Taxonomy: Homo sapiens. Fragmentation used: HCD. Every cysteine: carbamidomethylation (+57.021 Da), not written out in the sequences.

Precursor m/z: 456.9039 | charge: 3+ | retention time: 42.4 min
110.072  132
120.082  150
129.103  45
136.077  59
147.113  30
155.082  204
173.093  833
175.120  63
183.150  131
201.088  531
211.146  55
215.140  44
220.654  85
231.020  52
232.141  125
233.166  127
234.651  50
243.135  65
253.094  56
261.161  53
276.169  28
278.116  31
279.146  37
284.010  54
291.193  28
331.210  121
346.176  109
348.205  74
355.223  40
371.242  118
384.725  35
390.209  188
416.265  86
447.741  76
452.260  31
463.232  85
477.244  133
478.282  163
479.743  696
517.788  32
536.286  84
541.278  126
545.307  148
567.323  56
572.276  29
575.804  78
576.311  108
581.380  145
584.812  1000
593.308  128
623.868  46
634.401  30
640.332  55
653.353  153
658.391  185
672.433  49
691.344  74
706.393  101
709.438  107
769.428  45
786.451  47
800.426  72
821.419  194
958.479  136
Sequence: AEPIHDLDFVGR
Confidence: near certain, 99%
Explained intensity: 65%
Protein match: tRNA (guanine(26)-N(2))-dimethyltransferase (TRMT1, Q9NXH9)
Location: 399-410
Taxon: Homo sapiens
What each peak is:
m/z 175.120: y1
m/z 232.141: y2
m/z 331.210: y3
m/z 478.282: y4
m/z 593.308: y5
m/z 706.393: y6
m/z 821.419: y7
m/z 958.479: y8
m/z 479.743: y8^2
m/z 536.286: y9^2
m/z 584.812: y10^2
m/z 390.209: y10^3
m/z 201.088: b2
m/z 575.804: y10-H2O^2
m/z 640.332: y11-H2O^2
m/z 173.093: a2
m/z 183.150: internal PI-CO
m/z 211.146: internal PI
m/z 253.094: internal HD
m/z 348.205: internal PIH
m/z 463.232: internal PIHD
m/z 691.344: internal PIHDLD
m/z 110.072: immonium H
m/z 120.082: immonium F
m/z 576.311: y10-H2O^2 iso1